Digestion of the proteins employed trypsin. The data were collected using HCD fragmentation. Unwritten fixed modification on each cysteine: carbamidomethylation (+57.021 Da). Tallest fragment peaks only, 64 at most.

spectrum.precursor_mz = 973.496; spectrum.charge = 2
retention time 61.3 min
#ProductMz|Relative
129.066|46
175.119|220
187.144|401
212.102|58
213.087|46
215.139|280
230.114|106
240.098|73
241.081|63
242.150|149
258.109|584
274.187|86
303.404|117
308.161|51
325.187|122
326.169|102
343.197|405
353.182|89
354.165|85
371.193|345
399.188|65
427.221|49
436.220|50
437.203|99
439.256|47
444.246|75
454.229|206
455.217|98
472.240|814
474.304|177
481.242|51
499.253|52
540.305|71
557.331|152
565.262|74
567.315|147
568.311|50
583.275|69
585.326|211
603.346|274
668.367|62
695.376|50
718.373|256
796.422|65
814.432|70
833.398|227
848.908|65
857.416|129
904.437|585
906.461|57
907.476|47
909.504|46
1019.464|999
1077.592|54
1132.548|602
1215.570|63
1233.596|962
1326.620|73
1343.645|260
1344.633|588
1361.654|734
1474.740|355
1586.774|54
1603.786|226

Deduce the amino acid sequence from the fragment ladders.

The neutral mass calculated from the precursor m/z 973.496 and charge 2+ is 1944.977 Da.

The y ladder begins at 19.018 (water plus a proton) and is read from the C-terminus:
y1 175.119: +156.101 = R
y2 274.187: +99.068 = V
y4 474.304: +200.117 = a gap that may be L/I + S, or T + V (this step gives no order)
y5 603.346: +129.042 = E
y6 718.373: +115.027 = D
y7 833.398: +115.025 = D
y8 904.437: +71.039 = A
y9 1019.464: +115.027 = D
y10 1132.548: +113.084 = L/I
y11 1233.596: +101.048 = T
y12 1361.654: +128.058 = Q
y13 1474.740: +113.086 = L/I
y14 1603.786: +129.046 = E
Beyond the last y ion, up to the whole peptide (MH+): 342.20 = a gap that may be R + W (this step gives no order)

The b series goes from the N-terminus, and its starting value is a proton (1.007):
b2 215.139: +214.132 = a gap that may be L/I + T (this step gives no order)
b3 343.197: +128.058 = Q
b4 472.240: +129.043 = E
b5 585.326: +113.086 = L/I
b7 814.432: +229.106 = a gap that may be Q + T (this step gives no order)
b ion 1343.645: +529.213 = residues not identified by this step

These steps get as far as [214.132 Da]QELQTLDADDE[200.117 Da]VR, leaving the gaps open. L is written for L/I.

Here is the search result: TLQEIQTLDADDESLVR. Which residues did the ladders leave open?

TL weighs 214.132, for the gap of 214.132.
SL weighs 200.116, for the gap of 200.117.
The peptide's calculated mass is 1944.964 Da.

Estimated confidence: 0.90
Fragment matches: 175.12 y1, 187.14 a2, 212.10 int(QT-H2O), 215.14 b2, 230.11 int(QT), 240.10 int(QE-H2O), 242.15 int(LQ), 258.11 int(QE), 274.19 y2, 325.19 b3-H2O, 326.17 b3-NH3, 343.20 b3, 353.18 int(LQE-H2O), 371.19 int(LQE), 444.25 a4, 454.23 b4-H2O, 455.22 b4-NH3, 472.24 b4, 474.30 y4, 499.25 int(QEIQ), 557.33 a5, 567.32 b5-H2O, 585.33 b5, 603.35 y5, 695.38 b6-H2O, 718.37 y6, 796.42 b7-H2O, 814.43 b7, 833.40 y7, 857.42 y15-H2O^2+, 904.44 y8, 909.50 b8-H2O, 1019.46 y9, 1132.55 y10, 1233.60 y11, 1343.65 b12, 1344.63 y12-NH3, 1361.65 y12, 1474.74 y13, 1603.79 y14